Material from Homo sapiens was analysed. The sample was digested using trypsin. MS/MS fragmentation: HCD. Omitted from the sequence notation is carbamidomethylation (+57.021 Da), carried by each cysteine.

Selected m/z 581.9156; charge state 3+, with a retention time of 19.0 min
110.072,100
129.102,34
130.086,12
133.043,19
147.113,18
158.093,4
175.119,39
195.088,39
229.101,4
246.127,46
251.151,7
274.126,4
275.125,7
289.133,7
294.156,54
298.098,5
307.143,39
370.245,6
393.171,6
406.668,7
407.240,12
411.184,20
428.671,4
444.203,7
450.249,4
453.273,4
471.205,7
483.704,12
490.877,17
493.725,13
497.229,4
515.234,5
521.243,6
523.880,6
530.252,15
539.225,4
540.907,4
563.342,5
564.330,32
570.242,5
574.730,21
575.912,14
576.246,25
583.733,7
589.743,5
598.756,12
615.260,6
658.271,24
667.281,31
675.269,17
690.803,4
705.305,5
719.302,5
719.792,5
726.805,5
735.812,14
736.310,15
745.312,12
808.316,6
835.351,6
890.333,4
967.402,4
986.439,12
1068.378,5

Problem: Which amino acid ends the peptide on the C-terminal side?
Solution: Lysine (K).

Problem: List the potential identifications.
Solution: CLHHTEGPHCAHCK (confidence 99%)

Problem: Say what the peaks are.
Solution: H immonium (110.072), y(1)-H2O (129.102), y(1)-NH3 (130.086), a(1) (133.043), y(1) (147.113), a(2) (246.127), LH internal (251.151), b(2) (274.126), HH internal (275.125), y(2)-H2O (289.133), HC internal (298.098), y(2) (307.143), b(3)-H2O (393.171), y(6)²⁺ (406.668), b(3) (411.184), y(3) (444.203), y(8)²⁺ (483.704), y(12)³⁺ (490.877), y(4)-H2O (497.229), y(4) (515.234), y(9)-H2O²⁺ (539.225), prec-H2O³⁺ (575.912), prec-NH3³⁺ (576.246), y(10)-H2O²⁺ (589.743), y(10)²⁺ (598.756), b(10)²⁺ (615.260), y(11)-H2O²⁺ (658.271), y(11)²⁺ (667.281), y(5) (675.269), b(12)²⁺ (719.302), y(12)-H2O²⁺ (726.805), y(12)²⁺ (735.812), y(12)²⁺ isotope (736.310), b(7) (835.351)